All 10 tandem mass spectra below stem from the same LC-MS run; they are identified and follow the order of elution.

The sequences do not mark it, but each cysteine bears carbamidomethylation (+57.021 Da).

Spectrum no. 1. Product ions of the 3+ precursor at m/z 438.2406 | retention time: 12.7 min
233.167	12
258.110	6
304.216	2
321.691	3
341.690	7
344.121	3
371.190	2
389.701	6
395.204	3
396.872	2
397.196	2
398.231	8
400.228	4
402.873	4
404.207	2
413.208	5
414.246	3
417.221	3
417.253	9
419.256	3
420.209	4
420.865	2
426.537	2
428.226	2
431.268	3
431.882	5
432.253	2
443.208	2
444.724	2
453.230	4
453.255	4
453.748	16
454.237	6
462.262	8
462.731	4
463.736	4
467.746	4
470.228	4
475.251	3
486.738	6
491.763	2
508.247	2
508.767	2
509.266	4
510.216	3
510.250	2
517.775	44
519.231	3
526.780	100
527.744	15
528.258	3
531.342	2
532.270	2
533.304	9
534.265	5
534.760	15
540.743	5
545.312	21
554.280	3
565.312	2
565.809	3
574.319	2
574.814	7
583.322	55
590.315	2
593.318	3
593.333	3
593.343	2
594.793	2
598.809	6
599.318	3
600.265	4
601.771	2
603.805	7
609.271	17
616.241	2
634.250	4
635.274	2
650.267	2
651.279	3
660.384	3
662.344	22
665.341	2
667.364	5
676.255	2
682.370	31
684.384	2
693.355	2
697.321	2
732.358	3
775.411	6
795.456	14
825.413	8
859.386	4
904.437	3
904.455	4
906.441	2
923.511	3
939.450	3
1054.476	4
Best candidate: FIEQIHNQRK [secure]
Formula: C58H93N19O16 | Calculated monoisotopic mass: 1311.7048 Da | Mass error: -3.6 ppm | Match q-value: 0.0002 | Precursor neutral mass: 1311.700 Da
Explained peaks: 526.78 is y8^2, 583.32 is y9^2, 517.78 is y8-H2O^2, 682.37 is y5, 545.31 is y4, 453.75 is y7-NH3^2, 795.46 is y6, 233.17 is a2, 462.26 is y7^2, 398.23 is y6^2, 341.69 is y5^2, 574.81 is y9-NH3^2, 431.27 is y3, 923.51 is y7, 414.25 is y3-NH3, 371.19 is internal IEQ, 508.25 is internal EQIH, 665.34 is y5-NH3, 574.32 is y9-H2O^2

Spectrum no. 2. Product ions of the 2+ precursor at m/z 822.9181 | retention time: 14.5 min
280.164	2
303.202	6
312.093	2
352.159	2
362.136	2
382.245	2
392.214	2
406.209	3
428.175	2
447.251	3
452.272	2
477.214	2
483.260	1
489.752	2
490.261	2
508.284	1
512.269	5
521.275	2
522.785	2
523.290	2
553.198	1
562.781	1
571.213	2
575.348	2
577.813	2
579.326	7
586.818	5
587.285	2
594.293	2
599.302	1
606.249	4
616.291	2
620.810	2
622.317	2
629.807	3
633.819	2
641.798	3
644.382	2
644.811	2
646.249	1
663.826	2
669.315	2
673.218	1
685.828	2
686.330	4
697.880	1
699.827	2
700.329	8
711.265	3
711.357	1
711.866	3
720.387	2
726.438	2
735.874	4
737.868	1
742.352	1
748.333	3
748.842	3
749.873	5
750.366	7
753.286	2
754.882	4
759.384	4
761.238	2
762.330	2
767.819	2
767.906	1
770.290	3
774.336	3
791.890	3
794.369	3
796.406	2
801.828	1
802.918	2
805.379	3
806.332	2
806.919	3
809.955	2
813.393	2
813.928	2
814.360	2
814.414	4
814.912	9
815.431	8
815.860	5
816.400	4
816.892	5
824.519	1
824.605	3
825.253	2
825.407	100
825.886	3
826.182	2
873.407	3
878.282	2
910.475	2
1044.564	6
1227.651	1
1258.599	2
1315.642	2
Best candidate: HIIRGEDTTTSMGVK [probable]
Formula: C68H117N21O24S | Calculated monoisotopic mass: 1643.8301 Da | Mass error: -5.1 ppm | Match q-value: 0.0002 | Precursor neutral mass: 1643.822 Da
Explained peaks: 700.33 is b13^2, 303.20 is y3, 749.87 is b14^2, 512.27 is b9^2, 814.41 is precursor-NH3^2, 521.28 is y5, 813.93 is precursor-H2O^2, 622.32 is y6, 562.78 is b10^2

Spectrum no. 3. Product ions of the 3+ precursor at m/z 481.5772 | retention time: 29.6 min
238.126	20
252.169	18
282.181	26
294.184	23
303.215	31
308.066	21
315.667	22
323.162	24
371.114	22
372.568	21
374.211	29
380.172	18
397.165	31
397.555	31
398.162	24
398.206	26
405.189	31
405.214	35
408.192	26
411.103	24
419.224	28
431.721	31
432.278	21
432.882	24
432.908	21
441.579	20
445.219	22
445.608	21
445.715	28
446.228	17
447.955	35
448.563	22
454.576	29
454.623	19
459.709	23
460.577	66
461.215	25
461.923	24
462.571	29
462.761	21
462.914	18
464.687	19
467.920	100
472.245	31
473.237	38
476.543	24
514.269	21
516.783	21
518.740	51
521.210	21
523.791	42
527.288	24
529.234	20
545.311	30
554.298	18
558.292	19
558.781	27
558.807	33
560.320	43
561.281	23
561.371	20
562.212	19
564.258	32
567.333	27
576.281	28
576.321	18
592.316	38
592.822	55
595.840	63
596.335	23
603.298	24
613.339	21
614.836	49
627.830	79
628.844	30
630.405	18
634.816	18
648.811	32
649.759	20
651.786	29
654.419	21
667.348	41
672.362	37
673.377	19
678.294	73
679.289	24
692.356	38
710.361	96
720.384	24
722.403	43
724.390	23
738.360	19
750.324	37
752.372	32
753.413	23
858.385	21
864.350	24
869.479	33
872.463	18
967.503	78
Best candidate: GMAHLLEHM[Oxidation]LFK [probable]
Formula: C65H103N17O16S2 | Calculated monoisotopic mass: 1441.7210 Da | Mass error: -7.8 ppm | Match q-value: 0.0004 | Precursor neutral mass: 1441.710 Da
Explained peaks: 627.83 is y10^2, 592.82 is y9^2 iso1, 518.74 is b9^2, 560.32 is y9-CH4SO^2, 523.79 is y8^2, 592.32 is y9^2, 869.48 is y7-CH4SO, 648.81 is b11^2, 752.37 is b7, 397.17 is b4, 462.57 is y11^3, 294.18 is y2, 445.22 is b8^2, 554.30 is y4

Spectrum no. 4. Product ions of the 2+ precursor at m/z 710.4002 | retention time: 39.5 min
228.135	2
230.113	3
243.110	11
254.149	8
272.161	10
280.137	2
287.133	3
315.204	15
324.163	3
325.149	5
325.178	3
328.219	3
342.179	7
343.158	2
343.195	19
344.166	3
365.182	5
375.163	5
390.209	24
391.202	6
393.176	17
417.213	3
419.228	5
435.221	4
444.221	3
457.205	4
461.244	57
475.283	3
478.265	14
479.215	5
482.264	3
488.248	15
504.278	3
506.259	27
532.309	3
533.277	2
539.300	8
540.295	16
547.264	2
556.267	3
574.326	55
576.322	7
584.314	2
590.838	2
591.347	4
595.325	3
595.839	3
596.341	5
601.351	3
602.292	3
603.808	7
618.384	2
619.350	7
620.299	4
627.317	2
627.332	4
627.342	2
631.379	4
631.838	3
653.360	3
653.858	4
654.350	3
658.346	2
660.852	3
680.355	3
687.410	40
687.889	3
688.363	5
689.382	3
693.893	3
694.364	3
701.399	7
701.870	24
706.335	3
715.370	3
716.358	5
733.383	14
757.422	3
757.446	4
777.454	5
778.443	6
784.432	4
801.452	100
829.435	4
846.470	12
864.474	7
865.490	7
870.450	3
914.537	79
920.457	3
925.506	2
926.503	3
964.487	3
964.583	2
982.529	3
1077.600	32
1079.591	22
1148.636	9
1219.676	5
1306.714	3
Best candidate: ISAAYLNLLASQR [secure]
Formula: C63H106N18O19 | Calculated monoisotopic mass: 1418.7882 Da | Mass error: -1.6 ppm | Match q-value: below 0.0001 | Precursor neutral mass: 1418.786 Da
Explained peaks: 801.45 is y7, 914.54 is y8, 461.24 is y4, 574.33 is y5, 687.41 is y6, 1077.60 is y9, 506.26 is b5, 390.21 is y3, 343.20 is b4, 393.18 is internal SAAY, 488.25 is b5-H2O, 478.27 is a5, 733.38 is b7, 846.47 is b8, 272.16 is b3, 1148.64 is y10, 254.15 is b3-H2O, 539.30 is y9^2, 619.35 is b6, 701.40 is precursor-H2O^2, 1219.68 is y11, 716.36 is b7-NH3, 419.23 is internal AAYL, 829.44 is b8-NH3, 784.43 is y7-NH3, 653.86 is y12^2, 591.35 is a6, 230.11 is internal SAA, 287.13 is internal ASQ, 504.28 is internal YLNL, 715.37 is b7-H2O, 1306.71 is y12, 444.22 is y4-NH3, 228.14 is internal LN
Apparently also in the isolation window: QNVPGFFGVGSALK [z=2] - 243.11 is b2, 475.28 is y5, 778.44 is y8, 925.51 is y9, 982.53 is y10

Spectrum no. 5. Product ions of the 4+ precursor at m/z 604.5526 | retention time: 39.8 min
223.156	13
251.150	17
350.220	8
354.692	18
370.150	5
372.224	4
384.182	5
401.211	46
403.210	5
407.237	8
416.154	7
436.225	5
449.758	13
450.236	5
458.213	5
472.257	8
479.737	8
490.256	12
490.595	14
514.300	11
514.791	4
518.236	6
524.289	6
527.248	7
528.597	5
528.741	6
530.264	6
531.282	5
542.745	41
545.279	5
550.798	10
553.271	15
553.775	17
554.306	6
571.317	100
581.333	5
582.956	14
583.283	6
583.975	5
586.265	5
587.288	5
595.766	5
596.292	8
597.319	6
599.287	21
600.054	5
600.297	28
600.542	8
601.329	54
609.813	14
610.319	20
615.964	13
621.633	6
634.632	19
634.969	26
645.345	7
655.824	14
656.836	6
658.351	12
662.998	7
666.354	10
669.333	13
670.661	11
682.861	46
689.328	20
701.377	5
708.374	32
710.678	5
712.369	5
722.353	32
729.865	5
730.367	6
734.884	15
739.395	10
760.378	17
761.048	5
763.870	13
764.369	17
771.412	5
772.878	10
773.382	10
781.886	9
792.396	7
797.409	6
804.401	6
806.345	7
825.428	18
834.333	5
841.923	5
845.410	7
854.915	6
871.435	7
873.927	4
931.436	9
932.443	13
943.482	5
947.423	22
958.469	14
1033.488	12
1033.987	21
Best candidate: HLVGFDYDHLLFSYHGIPER [secure]
Formula: C114H159N29O30 | Calculated monoisotopic mass: 2414.1808 Da | Mass error: +0.2 ppm | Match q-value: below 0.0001 | Precursor neutral mass: 2414.181 Da
Explained peaks: 571.32 is y5, 401.21 is y3, 542.75 is b9^2, 708.37 is y6, 722.35 is y18^3, 600.30 is precursor-NH3^4, 634.97 is b16^3 iso1, 947.42 is b8, 599.29 is b10^2, 1033.99 is y17^2 iso1, 610.32 is y10^2 iso1, 689.33 is y17^3, 634.63 is b16^3, 354.69 is y6^2, 764.37 is b13-H2O^2 iso1, 553.78 is y9^2 iso1, 251.15 is b2, 734.88 is y12^2, 553.27 is y9^2, 490.60 is y12^3 iso1, 582.96 is y14^3, 609.81 is y10^2, 655.82 is b11^2, 958.47 is y8, 223.16 is a2, 763.87 is b13-H2O^2, 669.33 is b6, 1033.49 is y17^2, 490.26 is y12^3, 514.30 is y4, 773.38 is b13^2 iso1, 666.35 is y11^2, 772.88 is b13^2, 931.44 is y15^2, 479.74 is y8^2, 600.54 is precursor-NH3^4 iso1, 350.22 is b3, 407.24 is b4, 871.44 is y7, 845.41 is b14-H2O^2, 792.40 is y13^2, 416.15 is internal YDH, 554.31 is b5, 436.23 is y7^2, 528.60 is y13^3, 384.18 is y3-NH3, 600.05 is precursor-H2O^4, 873.93 is y14^2

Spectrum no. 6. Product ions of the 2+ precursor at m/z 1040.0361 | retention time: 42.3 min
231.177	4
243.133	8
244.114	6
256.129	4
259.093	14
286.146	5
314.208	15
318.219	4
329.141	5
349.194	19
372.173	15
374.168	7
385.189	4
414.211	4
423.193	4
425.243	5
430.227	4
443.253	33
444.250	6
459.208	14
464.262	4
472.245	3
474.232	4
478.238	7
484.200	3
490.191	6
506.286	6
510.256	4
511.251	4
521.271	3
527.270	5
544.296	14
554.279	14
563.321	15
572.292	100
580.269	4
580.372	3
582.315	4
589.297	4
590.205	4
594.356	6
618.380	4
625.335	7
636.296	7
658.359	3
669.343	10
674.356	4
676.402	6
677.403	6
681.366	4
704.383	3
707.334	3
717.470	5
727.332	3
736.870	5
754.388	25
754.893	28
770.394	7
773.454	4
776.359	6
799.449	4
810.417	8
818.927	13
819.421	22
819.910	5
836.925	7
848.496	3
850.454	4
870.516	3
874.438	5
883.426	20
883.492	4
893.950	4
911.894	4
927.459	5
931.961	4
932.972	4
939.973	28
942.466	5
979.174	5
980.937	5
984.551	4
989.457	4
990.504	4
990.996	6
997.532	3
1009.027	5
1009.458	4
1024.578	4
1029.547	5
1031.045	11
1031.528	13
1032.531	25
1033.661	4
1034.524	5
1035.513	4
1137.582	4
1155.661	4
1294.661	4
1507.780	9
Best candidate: TVIEEPTGNVYEAITIMAK [secure]
Formula: C92H151N21O31S | Calculated monoisotopic mass: 2078.0606 Da | Mass error: -1.4 ppm | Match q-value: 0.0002 | Source protein: RNA polymerase Rpb6 (BB050_04289, A0A1G5GU61) | Precursor neutral mass: 2078.058 Da
Explained peaks: 572.29 is b5, 443.25 is b4, 754.89 is y14^2 iso1, 939.97 is y17^2, 754.39 is y14^2, 883.43 is y16^2, 349.19 is y3, 372.17 is internal IEE, 563.32 is y5, 314.21 is b3, 544.30 is a5, 259.09 is internal EE, 554.28 is b5-H2O, 818.93 is y15^2, 1031.53 is precursor-NH3^2, 1031.05 is precursor-H2O^2, 669.34 is b6, 1507.78 is y14, 810.42 is y15-NH3^2, 243.13 is internal IE, 770.39 is b7, 676.40 is y6, 874.44 is y16-H2O^2, 425.24 is b4-H2O, 256.13 is internal PTG

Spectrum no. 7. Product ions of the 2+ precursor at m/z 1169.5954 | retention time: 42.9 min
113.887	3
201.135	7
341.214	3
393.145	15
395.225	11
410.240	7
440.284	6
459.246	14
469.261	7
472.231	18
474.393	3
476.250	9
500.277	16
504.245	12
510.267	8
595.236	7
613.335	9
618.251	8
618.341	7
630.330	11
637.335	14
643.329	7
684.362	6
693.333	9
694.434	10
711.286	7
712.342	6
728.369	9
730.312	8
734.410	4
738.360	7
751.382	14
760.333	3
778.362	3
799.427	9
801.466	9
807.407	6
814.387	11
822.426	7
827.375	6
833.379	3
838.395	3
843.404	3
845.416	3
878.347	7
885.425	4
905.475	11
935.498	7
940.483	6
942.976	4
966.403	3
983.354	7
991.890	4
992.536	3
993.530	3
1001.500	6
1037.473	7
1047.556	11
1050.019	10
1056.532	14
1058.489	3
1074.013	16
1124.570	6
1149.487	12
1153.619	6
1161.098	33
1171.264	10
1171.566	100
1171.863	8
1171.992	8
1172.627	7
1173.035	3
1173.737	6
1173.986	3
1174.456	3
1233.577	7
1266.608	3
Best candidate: NILNWSLNDYLGLANHPEVR [probable]
Formula: C105H160N30O31 | Calculated monoisotopic mass: 2337.1866 Da | Mass error: -4.4 ppm | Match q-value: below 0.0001 | Precursor neutral mass: 2337.176 Da
Explained peaks: 1161.10 is precursor-NH3^2, 1074.01 is b19-NH3^2, 500.28 is y4, 751.38 is y6, 637.34 is y5, 728.37 is b6, 822.43 is y7, 1233.58 is b10, 935.50 is y8, 341.21 is b3, 992.54 is y9

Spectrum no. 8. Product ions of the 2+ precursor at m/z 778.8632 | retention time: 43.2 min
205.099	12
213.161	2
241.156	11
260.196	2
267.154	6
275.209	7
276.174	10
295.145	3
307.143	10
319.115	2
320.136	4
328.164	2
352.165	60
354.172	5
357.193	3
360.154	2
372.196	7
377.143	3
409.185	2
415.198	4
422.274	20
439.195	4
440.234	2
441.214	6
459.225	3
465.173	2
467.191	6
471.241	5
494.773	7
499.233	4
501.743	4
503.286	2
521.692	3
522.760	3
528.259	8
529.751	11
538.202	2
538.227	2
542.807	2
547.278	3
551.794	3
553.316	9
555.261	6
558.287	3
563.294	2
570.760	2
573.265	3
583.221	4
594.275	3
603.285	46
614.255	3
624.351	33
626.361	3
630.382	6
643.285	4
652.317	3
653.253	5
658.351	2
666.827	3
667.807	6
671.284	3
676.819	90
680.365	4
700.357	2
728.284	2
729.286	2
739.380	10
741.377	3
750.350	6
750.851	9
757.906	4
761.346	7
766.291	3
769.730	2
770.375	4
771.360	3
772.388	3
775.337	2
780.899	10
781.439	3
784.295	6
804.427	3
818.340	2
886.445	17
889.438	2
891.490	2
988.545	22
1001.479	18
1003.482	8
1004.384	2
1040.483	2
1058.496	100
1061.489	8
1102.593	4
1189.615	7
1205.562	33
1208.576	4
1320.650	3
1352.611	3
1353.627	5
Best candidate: GFFFGDFDAMFKK [secure]
Formula: C77H101N15O18S | Calculated monoisotopic mass: 1555.7170 Da | Mass error: -3.3 ppm | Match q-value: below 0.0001 | Source protein: Bifunctional purine biosynthesis protein PurH (purH, A0AAC9CYR3) | Precursor neutral mass: 1555.712 Da
Explained peaks: 1058.50 is y9, 676.82 is y11^2, 352.17 is b3, 603.29 is y10^2, 1205.56 is y10, 624.35 is y5, 422.27 is y3, 1001.48 is y8, 886.45 is y7, 205.10 is b2, 529.75 is y9^2, 739.38 is y6, 553.32 is y4, 750.85 is y12^2 iso1, 275.21 is y2, 467.19 is internal FFGD, 667.81 is y11-H2O^2, 750.35 is y12^2, 471.24 is a4, 499.23 is b4, 643.29 is a6, 594.28 is y10-H2O^2, 671.28 is b6, 295.15 is internal FF, 1040.48 is y9-H2O, 818.34 is b7

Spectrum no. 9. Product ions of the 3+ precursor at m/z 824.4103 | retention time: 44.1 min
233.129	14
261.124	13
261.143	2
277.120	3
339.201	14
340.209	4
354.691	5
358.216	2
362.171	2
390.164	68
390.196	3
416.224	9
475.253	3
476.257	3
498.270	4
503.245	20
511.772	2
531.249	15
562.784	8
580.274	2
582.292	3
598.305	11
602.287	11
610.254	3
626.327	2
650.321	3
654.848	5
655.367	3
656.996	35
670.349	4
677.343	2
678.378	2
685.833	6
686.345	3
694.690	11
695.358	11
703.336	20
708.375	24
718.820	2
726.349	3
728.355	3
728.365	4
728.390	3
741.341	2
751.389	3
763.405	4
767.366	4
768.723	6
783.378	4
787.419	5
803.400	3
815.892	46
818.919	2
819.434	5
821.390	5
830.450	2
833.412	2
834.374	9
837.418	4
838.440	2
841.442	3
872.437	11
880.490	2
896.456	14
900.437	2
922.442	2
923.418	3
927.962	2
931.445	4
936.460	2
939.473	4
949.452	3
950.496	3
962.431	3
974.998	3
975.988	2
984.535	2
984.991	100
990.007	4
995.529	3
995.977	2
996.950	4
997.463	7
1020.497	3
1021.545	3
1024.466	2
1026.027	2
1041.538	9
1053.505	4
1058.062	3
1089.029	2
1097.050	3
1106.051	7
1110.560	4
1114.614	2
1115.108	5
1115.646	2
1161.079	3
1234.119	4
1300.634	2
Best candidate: [Acetyl]-AFELPQLPYAYDALEPHIDAR [secure]
Formula: C115H167N27O34 | Calculated monoisotopic mass: 2470.2169 Da | Mass error: -3.2 ppm | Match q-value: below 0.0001 | Precursor neutral mass: 2470.209 Da
Explained peaks: 984.99 is y17^2, 390.16 is b3, 815.89 is y14^2, 708.38 is y6, 503.25 is b4, 339.20 is internal LPQ, 233.13 is a2, 261.12 is b2, 694.69 is y18^3, 872.44 is y15^2, 1041.54 is y18^2, 1106.05 is y19^2, 685.83 is y12^2, 354.69 is y6^2, 837.42 is y7, 670.35 is internal PQLPYA, 767.37 is y13^2, 728.37 is b6, 841.44 is b7, 650.32 is y11^2, 1021.55 is y9, 277.12 is internal FE, 1097.05 is y19-H2O^2, 950.50 is y8, 475.25 is a4, 582.29 is b5-H2O, 936.46 is y16^2, 362.17 is a3, 975.99 is y17-H2O^2, 927.96 is y16-NH3^2

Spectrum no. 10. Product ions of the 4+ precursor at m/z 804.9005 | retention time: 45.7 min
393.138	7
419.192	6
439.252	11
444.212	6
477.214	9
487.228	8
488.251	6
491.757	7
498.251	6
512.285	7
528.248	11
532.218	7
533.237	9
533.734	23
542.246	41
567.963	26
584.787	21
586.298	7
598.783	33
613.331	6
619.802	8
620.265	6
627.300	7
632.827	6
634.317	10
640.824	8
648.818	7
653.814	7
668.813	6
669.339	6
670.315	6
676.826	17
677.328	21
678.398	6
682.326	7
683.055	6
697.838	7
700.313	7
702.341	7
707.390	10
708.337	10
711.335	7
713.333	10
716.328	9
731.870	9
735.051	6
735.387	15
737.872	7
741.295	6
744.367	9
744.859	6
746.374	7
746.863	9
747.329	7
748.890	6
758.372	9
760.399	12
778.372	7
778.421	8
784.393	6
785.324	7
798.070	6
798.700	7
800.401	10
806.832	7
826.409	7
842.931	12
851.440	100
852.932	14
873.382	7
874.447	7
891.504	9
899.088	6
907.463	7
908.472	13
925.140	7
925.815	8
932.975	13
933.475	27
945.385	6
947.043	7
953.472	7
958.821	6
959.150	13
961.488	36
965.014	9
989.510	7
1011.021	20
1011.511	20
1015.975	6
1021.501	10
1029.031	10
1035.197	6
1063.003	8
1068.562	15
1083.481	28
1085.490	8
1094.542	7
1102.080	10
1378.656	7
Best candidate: GGDITYHGPGQIVGYPILDLENFFTDIHK [secure]
Formula: C149H218N36O44 | Calculated monoisotopic mass: 3215.5928 Da | Mass error: -6.2 ppm | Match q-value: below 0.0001 | Precursor neutral mass: 3215.573 Da
Explained peaks: 851.44 is y14^2, 542.25 is b11^2, 961.49 is y16^2, 598.78 is b12^2, 1083.48 is b11, 933.48 is y15^2 iso1, 567.96 is y14^3, 533.73 is b11-NH3^2, 677.33 is b14^2 iso1, 1011.02 is y17^2, 676.83 is b14^2, 932.98 is y15^2, 959.15 is y25^3 iso1, 760.40 is y6, 842.93 is y14-NH3^2, 439.25 is internal PILD, 1021.50 is y8, 800.40 is precursor-H2O^4, 533.24 is b11-H2O^2, 758.37 is b15^2, 746.37 is y12^2, 512.29 is y4, 1378.66 is y11, 737.87 is y12-NH3^2, 907.46 is y7, 925.14 is y24^3, 958.82 is y25^3, 444.21 is b5, 613.33 is y5

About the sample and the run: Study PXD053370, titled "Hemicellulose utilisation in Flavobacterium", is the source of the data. Biological source: Flavobacterium sp. F52. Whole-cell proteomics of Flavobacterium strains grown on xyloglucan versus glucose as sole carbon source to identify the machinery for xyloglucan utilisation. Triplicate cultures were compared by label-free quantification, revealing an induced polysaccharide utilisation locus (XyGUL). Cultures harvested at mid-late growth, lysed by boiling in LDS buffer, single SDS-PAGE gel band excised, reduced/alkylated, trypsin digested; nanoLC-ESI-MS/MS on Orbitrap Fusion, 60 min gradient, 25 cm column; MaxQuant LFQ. Conditions of this sample: material: whole cells; medium: minimal A medium with glucose. Digested with trypsin. Instrument | Orbitrap Fusion.